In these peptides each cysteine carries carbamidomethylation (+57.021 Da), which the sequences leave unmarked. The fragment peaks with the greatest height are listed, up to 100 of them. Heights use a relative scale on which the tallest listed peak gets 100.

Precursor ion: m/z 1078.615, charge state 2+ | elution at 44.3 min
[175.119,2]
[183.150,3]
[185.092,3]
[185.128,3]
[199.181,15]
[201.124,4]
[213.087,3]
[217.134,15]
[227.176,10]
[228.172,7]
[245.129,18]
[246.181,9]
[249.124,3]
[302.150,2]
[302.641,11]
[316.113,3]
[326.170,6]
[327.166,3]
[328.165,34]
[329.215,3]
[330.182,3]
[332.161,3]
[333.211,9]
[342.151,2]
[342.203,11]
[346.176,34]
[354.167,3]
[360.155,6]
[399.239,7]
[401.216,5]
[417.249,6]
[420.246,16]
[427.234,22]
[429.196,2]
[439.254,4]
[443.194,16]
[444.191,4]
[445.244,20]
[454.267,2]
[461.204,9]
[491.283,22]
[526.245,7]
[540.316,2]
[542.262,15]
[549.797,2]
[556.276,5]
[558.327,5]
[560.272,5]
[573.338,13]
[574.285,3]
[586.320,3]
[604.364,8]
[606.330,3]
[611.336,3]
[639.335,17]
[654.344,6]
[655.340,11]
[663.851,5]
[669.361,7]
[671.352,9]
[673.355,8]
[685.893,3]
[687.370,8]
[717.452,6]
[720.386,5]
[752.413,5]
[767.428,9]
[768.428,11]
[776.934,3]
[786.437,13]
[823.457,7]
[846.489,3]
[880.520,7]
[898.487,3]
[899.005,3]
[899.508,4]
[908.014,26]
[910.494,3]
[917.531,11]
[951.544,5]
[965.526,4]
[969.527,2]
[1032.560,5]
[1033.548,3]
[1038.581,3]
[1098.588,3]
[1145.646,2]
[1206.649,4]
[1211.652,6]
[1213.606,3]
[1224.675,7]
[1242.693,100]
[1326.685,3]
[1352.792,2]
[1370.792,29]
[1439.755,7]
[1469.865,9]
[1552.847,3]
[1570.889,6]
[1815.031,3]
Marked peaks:
246.181  y2
333.211  y3
420.246  y4
491.283  y5
604.364  y6
717.452  y7
846.489  y8
917.531  y9
1032.560  y10
1145.646  y11
1242.693  y12
1370.792  y13
685.893  y13++
1469.865  y14
1570.889  y15
1815.031  y17
908.014  y17++
965.526  y18++
227.176  b2
342.203  b3
439.254  b4
586.320  b5
687.370  b6
786.437  b7
1439.755  b13
720.386  b13++
1552.847  b14
776.934  b14++
228.172  y2-H2O
899.508  y9-H2O
1224.675  y12-H2O
1352.792  y13-H2O
899.005  y17-H2O++
669.361  b6-H2O
768.428  b7-H2O
611.336  b11-H2O++
199.181  a2
558.327  a5
185.092  internal DP-CO
185.128  internal IA
201.124  internal TV
213.087  internal DP
217.134  internal PF-CO
245.129  internal PF
249.124  internal FT
316.113  internal DAE
326.170  internal IDP
328.165  internal PFT-H2O
329.215  internal TVK
346.176  internal PFT
360.155  internal DPF
429.196  internal IDAE
445.244  internal PFTV
454.267  internal KPID
461.204  internal DPFT
573.338  internal PFTVK
639.335  internal PIDAEL
Suggested sequence: IIDPFTVKPIDAELIASSVK (prob. 0.99)
Modified residues: none; Calculated monoisotopic mass: 2155.2140 Da; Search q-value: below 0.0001; Neutral mass: 2155.215 Da; Order not shown by the fragments: V19-K20

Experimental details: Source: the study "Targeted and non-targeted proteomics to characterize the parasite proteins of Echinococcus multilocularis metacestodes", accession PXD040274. The sample is from Echinococcus multilocularis. Experimental condition: material: metacestode vesicle tissue; method: nanoLC C18, Q Exactive, data-dependent label-free. Proteolytic enzyme: trypsin. The spectra were recorded with HCD fragmentation.